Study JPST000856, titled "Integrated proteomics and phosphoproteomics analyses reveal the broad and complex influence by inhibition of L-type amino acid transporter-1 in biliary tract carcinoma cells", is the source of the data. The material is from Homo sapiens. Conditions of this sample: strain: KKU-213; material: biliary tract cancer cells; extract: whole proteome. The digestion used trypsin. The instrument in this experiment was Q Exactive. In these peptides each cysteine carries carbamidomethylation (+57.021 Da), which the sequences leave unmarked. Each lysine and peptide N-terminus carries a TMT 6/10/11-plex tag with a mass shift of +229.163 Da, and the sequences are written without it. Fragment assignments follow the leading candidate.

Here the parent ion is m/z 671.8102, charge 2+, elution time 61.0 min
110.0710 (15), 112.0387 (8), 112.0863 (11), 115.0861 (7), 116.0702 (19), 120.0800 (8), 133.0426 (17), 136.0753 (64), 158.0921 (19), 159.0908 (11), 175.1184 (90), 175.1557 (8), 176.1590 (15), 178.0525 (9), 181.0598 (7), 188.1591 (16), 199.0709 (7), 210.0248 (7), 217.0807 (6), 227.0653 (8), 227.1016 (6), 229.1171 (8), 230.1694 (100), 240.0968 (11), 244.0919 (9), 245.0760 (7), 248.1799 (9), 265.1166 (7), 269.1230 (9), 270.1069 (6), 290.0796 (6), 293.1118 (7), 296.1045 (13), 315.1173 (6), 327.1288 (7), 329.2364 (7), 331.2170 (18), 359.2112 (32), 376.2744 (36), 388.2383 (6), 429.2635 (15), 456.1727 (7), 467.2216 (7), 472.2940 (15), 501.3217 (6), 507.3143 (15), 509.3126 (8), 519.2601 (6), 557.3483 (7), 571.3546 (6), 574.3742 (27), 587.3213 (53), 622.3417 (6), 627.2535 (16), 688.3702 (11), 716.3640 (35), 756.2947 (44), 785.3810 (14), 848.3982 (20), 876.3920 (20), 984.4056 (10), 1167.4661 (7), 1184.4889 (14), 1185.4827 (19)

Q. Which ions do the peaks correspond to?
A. 230.17 cleaved tag, 175.12 y1, 136.08 immonium Y, 587.32 b3, 756.29 y5, 716.36 b4, 359.21 b1, 848.40 a5, 876.39 b5, 158.09 y1-NH3, 331.22 a1, 133.04 immonium C(cam), 627.25 y4, 472.29 b2, 688.37 a4, 112.09 immonium R-NH3, 984.41 y7, 229.12 int LD, 227.07 int DE-H2O, 293.11 int YE, 245.08 int DE, 467.22 y3, 265.12 int YE-CO, 290.08 int EC, 217.08 int DE-CO

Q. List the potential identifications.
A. ELDECYER (confidence 99%)

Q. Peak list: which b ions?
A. b1, b2, b3, b4 and b5.